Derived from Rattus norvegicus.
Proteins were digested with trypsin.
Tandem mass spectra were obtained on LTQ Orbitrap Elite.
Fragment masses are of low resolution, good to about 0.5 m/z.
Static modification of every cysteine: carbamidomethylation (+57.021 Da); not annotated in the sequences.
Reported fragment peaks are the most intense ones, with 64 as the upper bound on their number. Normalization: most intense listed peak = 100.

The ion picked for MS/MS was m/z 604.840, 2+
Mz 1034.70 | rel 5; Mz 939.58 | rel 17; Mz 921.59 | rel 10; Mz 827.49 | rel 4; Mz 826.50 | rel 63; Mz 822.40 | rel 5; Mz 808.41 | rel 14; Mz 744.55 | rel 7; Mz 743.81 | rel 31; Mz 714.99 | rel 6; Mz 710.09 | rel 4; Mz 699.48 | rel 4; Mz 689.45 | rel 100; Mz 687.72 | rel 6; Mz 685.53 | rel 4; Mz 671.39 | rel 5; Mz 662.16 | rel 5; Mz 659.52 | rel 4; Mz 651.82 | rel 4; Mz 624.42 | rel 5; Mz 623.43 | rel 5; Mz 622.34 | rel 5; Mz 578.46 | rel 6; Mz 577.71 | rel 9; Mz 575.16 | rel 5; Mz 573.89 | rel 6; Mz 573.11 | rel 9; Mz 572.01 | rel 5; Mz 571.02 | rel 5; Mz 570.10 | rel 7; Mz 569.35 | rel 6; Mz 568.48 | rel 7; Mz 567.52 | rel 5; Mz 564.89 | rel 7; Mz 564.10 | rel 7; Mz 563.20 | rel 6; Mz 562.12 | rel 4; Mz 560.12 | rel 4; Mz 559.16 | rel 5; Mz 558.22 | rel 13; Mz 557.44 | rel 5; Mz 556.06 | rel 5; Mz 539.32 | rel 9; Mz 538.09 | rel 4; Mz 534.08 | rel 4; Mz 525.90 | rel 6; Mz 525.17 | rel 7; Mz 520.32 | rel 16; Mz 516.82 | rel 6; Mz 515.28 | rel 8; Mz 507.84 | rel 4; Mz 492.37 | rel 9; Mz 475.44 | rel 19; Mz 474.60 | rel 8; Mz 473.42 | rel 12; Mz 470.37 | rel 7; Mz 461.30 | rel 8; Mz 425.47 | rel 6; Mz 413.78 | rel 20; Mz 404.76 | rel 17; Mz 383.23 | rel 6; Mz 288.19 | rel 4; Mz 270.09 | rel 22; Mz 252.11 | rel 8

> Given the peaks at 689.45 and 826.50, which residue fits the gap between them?
The spacing of 137.05 matches histidine (H), whose residue mass is 137.06.

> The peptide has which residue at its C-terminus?
Arginine, written R.

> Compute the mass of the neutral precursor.
Neutral mass = 2 × (m/z − 1.00728) = 1207.665 Da.

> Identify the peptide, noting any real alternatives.
(fo)-IQLHSSQVLR
Probability correct: 0.85
Other contenders: other (0.15)

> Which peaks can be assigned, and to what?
[(252.11, "b2-18"), (270.09, "b2"), (288.19, "y2"), (383.23, "b3"), (404.76, "y7-18(2+)"), (413.78, "y7(2+)"), (492.37, "a4"), (515.28, "y4"), (520.32, "b4"), (671.39, "y6-18"), (689.45, "y6"), (808.41, "y7-18"), (822.40, "b7"), (826.50, "y7"), (827.49, "y7 iso1"), (921.59, "b8 or y8-18"), (939.58, "y8"), (1034.70, "b9")]